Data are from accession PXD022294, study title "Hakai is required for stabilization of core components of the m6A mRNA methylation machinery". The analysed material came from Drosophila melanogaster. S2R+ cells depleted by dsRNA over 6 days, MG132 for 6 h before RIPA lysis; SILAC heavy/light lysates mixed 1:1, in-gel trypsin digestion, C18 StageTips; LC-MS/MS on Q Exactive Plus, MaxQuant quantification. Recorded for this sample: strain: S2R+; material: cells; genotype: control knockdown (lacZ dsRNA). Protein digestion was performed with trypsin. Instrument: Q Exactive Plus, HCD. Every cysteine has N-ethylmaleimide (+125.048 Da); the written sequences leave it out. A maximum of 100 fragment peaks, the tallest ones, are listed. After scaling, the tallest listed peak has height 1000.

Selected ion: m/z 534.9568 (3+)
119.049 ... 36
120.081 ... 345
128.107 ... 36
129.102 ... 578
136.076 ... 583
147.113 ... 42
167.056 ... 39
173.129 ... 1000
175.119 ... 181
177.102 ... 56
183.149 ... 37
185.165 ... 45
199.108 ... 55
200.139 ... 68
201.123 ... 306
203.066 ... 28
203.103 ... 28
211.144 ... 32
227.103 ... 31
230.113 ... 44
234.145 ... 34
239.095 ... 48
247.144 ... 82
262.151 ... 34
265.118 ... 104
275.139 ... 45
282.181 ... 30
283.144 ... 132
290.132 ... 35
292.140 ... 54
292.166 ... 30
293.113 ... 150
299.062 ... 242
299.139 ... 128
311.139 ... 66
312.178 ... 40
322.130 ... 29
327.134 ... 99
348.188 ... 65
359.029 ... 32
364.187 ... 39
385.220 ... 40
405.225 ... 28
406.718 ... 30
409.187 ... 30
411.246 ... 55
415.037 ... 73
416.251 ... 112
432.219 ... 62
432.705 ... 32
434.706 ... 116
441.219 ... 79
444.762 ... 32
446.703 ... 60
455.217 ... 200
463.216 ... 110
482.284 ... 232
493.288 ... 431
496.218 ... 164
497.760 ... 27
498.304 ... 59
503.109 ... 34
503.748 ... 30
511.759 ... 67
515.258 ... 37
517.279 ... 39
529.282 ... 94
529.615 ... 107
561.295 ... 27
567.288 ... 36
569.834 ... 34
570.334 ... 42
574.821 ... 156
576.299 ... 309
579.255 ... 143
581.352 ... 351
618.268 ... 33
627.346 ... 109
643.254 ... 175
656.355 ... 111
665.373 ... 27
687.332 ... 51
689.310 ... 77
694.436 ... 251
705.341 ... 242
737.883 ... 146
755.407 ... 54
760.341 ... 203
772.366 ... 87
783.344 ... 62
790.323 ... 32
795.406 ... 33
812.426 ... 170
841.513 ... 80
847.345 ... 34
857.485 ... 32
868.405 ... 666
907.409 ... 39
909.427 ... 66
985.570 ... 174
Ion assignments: 175.119 y1 +R | 312.178 y2 +H | 411.246 y3 +V | 482.284 y4 +A | 581.352 y5 +V | 694.436 y6 +L | 416.251 y7++ +H | 444.762 y8++ +G | 985.570 y9 +P | 493.288 y9++ | 574.821 y10++ +Y | 656.355 y11++ +Y | 737.883 y12++ +Y | 292.166 b2 +KY | 772.366 b6 | 909.427 b7 +H | 455.217 b7++ | 511.759 b8++ +L | 561.295 b9++ +V | 275.139 b2-NH3 | 446.703 b7-NH3++ | 529.282 parent-NH3+++ | 292.140 int(PGH) | 405.225 int(PGHL) | 136.076 imm. Y | 529.615 parent-NH3+++ 13C
Peptide call: KYYYPGHLVAVHR
Chance of being right: 0.99
Also possible: none close
Mods: none | Elemental formula: C77H111N21O17 | Monoisotopic mass: 1601.8467 Da | Share of listed intensity explained: 32% | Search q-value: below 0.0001 | Source protein: Enhancer of mRNA-decapping protein 4 homolog (Ge-1, Q9VKK1) | Species: Drosophila melanogaster | Residues the ladder does not order: none
Likely interfering peptide: LRDIEQGFM[Oxidation]SM[Oxidation]SR [z=3] - 262.151 y2 | 385.220 b3 | 409.187 y3 | 496.218 y4 | 498.304 b4 | 627.346 b5 | 643.254 y5 | 755.407 b6 | 790.323 y6 | 812.426 b7 | 847.345 y7